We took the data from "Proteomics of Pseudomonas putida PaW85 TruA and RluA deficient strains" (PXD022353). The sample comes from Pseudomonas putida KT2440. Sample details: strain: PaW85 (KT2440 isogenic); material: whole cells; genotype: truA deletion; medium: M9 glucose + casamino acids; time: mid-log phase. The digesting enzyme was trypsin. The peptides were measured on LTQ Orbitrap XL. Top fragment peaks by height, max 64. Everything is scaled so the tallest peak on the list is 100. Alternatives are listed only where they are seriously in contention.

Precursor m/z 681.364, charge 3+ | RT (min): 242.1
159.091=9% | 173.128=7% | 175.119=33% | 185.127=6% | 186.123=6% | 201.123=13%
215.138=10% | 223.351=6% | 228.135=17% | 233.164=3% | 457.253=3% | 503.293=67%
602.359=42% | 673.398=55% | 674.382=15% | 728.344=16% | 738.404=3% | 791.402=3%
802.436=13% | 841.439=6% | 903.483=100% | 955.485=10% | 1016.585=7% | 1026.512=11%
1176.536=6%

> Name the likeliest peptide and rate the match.
LTDDPSVLNAITEAVTLNR 0.99

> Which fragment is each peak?
173.128 (int VT-CO); 175.119 (y1+); 185.127 (int AI); 201.123 (int VT); 215.138 (b2+); 228.135 (int LN); 503.293 (y4+); 602.359 (y5+); 673.398 (y6+); 728.344 (b7+); 802.436 (y7+); 841.439 (b8+); 903.483 (y8+); 955.485 (b9+); 1016.585 (y9+); 1026.512 (b10+)

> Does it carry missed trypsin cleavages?
There are none.